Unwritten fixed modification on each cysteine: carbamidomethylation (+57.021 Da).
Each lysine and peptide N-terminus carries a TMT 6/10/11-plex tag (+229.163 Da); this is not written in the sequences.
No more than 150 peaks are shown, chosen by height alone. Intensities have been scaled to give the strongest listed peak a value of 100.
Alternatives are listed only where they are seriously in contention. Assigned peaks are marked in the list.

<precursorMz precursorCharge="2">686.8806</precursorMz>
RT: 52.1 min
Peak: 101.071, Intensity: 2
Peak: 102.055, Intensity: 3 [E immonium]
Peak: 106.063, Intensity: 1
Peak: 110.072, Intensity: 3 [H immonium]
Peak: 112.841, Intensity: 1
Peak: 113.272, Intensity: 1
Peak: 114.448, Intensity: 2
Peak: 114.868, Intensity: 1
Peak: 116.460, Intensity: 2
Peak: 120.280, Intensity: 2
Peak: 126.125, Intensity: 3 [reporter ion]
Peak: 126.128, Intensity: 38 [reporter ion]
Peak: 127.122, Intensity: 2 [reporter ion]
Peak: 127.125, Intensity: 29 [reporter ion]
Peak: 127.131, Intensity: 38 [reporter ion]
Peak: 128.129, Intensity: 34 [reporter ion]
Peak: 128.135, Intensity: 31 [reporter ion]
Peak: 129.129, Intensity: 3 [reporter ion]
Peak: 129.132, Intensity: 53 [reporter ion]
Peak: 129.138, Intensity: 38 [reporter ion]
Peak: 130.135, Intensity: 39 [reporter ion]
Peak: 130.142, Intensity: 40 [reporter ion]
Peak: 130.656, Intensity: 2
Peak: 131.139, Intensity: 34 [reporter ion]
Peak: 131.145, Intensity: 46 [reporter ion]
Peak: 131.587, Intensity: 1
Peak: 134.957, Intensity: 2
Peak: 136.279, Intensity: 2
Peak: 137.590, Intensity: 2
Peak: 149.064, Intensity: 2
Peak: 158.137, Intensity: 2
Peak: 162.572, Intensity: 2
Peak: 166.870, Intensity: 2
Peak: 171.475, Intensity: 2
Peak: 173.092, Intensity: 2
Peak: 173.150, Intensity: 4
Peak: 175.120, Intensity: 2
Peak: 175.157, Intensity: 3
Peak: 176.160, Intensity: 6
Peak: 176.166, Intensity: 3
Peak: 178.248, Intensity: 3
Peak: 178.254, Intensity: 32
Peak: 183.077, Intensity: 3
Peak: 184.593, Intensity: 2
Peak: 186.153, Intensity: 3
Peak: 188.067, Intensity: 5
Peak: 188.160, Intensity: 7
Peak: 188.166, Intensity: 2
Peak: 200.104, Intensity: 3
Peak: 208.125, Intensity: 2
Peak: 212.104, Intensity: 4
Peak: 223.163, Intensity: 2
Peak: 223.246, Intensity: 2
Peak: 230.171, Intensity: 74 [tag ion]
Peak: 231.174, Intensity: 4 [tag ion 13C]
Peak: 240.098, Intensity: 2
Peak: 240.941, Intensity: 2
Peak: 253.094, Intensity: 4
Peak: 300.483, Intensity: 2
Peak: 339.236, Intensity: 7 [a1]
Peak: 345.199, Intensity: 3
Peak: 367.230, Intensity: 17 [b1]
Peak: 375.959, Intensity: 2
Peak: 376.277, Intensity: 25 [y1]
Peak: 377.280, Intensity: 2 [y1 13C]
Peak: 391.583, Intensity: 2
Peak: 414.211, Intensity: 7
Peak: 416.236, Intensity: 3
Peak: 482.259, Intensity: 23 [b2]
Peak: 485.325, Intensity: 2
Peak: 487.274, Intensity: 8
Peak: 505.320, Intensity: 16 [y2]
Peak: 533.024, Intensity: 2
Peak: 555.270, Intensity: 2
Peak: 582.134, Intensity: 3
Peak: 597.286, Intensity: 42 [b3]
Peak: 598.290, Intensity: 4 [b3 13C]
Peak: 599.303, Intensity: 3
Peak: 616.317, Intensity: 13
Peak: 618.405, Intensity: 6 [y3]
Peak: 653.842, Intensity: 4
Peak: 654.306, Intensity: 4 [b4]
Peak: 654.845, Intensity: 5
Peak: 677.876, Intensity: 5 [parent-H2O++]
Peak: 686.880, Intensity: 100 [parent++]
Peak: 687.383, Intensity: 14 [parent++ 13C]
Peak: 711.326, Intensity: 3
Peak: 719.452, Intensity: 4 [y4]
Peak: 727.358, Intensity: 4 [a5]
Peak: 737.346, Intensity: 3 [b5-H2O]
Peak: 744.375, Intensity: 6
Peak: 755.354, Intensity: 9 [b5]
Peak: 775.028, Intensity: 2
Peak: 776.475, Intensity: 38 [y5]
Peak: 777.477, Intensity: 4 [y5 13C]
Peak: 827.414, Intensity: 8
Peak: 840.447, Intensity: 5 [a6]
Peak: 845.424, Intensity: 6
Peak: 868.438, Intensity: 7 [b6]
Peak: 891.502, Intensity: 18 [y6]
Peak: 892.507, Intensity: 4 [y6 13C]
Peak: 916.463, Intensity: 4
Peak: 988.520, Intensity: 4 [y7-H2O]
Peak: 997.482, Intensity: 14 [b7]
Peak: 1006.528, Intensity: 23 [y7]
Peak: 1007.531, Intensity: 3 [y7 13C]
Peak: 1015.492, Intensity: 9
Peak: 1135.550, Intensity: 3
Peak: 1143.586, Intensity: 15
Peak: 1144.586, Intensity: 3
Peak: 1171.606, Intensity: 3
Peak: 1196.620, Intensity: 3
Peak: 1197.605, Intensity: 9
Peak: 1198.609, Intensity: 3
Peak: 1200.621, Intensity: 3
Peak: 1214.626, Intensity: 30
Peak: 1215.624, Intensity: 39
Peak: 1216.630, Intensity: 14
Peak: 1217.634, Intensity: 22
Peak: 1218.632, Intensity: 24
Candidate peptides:
1. HDDGTLEK 0.99
Modifications: only the fixed ones; Chemical formula: C53[13C]8H99N13[15N]2O20; Mass error: +4.8 ppm; Matched intensity: 70%; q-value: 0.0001; Protein match: DNA-directed RNA polymerase subunit beta (rpoB, B8G1V8); Protein positions: 604-611; Residues whose order the peaks leave open: none

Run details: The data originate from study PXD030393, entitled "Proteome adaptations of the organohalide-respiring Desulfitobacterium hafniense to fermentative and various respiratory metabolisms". In terms of species, the sample is from Desulfitobacterium hafniense DCB-2. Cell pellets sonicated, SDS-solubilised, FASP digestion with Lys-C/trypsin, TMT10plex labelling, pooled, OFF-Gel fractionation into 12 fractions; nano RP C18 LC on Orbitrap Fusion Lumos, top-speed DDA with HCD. Sample details: strain: DCB-2; material: cells; extract: OFF-Gel peptide fraction; fraction: 01. The proteins underwent trypsin digestion. MS instrument: Orbitrap Fusion Lumos | fragmentation: HCD.